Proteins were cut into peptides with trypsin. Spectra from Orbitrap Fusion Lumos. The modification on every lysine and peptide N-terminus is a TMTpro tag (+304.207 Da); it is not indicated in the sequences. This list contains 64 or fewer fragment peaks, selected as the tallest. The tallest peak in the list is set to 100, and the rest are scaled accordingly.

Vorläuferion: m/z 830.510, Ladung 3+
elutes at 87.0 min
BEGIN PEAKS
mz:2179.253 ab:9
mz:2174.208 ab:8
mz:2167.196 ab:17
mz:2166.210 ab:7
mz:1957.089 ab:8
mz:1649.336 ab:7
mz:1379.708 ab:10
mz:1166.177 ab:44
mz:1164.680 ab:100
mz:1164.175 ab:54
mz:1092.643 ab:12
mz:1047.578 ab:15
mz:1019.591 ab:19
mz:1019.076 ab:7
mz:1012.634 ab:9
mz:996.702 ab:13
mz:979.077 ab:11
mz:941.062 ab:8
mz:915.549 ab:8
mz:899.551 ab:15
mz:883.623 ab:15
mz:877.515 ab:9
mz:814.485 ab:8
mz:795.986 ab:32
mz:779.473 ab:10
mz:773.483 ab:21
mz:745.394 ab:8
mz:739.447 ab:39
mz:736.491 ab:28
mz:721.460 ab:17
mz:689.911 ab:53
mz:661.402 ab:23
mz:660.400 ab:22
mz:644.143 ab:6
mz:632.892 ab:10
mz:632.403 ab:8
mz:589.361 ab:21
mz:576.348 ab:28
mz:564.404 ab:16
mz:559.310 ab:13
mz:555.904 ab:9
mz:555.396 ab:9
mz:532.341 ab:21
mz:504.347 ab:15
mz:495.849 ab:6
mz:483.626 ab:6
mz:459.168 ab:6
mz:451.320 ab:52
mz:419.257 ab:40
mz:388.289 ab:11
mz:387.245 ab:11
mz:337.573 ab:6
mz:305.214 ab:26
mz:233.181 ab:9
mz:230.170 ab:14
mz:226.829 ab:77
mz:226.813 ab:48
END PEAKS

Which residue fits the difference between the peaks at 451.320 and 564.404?
The observed gap, 113.084, agrees with the residue mass of leucine or isoleucine (L/I), 113.084.

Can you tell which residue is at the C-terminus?
Residue: lysine (K).

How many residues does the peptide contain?
Number of residues: 14.

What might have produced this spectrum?
- KLADDINVLYTAIK 99%

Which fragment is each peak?
- 305.21: tag ion
- 451.32: y1
- 564.40: y2
- 576.35: b5²⁺
- 632.89: b6²⁺
- 661.40: y9-NH3²⁺
- 689.91: b7²⁺
- 736.49: y4
- 739.45: b8²⁺
- 795.99: b9²⁺
- 877.52: b10²⁺
- 899.55: y5
- 1012.63: y6

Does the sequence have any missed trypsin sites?
1 missed: after K1.

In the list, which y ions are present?
y1, y2, y4, y5 and y6.

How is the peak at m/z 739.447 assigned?
The m/z 739.447 peak is b8²⁺, meaning the first 8 residues (KLADDINV), charge 2+.